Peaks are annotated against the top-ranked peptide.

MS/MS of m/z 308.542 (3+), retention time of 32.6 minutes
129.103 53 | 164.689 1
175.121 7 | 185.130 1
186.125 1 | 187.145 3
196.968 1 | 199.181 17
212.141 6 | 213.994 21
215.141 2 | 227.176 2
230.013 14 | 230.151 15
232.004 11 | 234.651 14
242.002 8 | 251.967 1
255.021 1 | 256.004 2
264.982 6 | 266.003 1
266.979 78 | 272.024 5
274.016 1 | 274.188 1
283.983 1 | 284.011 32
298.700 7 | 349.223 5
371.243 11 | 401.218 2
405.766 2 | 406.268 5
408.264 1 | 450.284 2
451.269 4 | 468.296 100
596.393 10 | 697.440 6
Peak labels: 175.12 is y1 +R; 274.19 is y2 +V; 371.24 is y3 +P; 186.13 is y3^2; 468.30 is y4 +P; 234.65 is y4^2; 596.39 is y5 +K; 298.70 is y5^2; 697.44 is y6 +T; 349.22 is y6^2; 405.77 is y7^2 +I; 227.18 is b2 +II; 450.28 is y4-H2O; 451.27 is y4-NH3; 199.18 is a2; 187.15 is int IT-CO; 212.14 is int TK-H2O; 215.14 is int IT; 230.15 is int TK
Putative IDs:
  IITKPPVR: 99%
Chemical formula: C43H78N12O10
Theoretical neutral mass: 922.5964 Da
Matched intensity: 46%
Protein match: Cytoplasmic dynein 1 light intermediate chain 1 (DYNC1LI1, Q9Y6G9)
Protein positions: 352-359
Protein's organism: Homo sapiens
Precursor neutral mass: 922.604 Da

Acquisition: The material is from Homo sapiens. Ions fragmented via HCD.